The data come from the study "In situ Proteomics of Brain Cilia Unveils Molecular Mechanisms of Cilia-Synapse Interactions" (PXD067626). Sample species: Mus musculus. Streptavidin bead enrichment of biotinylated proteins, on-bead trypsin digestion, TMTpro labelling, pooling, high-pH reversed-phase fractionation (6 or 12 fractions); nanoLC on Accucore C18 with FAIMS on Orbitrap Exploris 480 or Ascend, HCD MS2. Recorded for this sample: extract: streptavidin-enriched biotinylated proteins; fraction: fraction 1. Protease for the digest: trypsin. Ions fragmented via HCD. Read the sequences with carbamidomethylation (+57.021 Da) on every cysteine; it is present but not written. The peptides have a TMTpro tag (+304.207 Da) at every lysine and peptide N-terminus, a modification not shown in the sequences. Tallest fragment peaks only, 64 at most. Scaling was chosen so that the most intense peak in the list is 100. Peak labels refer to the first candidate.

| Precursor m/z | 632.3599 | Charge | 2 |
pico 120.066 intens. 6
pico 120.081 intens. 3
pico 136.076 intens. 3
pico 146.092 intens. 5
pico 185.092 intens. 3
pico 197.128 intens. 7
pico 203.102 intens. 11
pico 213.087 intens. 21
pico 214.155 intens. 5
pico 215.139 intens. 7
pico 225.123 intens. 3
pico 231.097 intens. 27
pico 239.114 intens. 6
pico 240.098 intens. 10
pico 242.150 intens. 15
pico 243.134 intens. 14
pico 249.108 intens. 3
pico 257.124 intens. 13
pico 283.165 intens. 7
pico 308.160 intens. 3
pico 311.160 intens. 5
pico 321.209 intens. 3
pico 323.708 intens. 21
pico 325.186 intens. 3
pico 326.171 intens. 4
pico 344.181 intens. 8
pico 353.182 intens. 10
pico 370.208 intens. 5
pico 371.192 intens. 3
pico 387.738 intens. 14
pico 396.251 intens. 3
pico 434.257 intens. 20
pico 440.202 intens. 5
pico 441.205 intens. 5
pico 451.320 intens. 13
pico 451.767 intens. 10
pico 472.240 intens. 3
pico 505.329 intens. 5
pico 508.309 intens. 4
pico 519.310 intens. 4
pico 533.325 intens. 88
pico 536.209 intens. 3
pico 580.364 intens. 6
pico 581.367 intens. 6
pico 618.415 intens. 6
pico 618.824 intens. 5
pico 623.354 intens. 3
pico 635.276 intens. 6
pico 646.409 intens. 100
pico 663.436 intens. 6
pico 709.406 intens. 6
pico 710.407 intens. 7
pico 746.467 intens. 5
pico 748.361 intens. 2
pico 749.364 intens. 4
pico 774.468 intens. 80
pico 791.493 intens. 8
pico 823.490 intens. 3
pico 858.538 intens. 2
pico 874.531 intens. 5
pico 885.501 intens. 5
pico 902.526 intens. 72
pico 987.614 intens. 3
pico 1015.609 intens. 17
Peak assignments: 120.066 [y1] | 249.108 [y2] | 434.257 [b1] | 533.325 [b2] | 646.409 [b3] | 774.468 [b4] | 902.526 [b5] | 1015.609 [b6] | 231.097 [y2-H2O] | 344.181 [y3-H2O] | 472.240 [y4-H2O] | 885.501 [b5-NH3] | 505.329 [a2] | 618.415 [a3] | 874.531 [a5] | 987.614 [a6] | 623.354 [parent-H2O++] | 214.155 [int. LQ-CO] | 215.139 [int. LE-CO] | 225.123 [int. LE-H2O] | 242.150 [int. LQ] | 243.134 [int. LE] | 257.124 [int. QQ] | 353.182 [int. QLE-H2O] | 370.208 [int. LQQ] | 371.192 [int. QLE]
Best hit: EVLQQLET 0.99
Monoisotopic mass: 1262.7043 Da
Precursor error: +0.8 ppm
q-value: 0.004
Protein match: Geranylgeranyl transferase type-2 subunit alpha (Rabggta, Q9JHK4)
Species: Mus musculus
Measured neutral mass: 1262.705 Da
Cleavage: one end was not made by the enzyme
Order taken from the database: none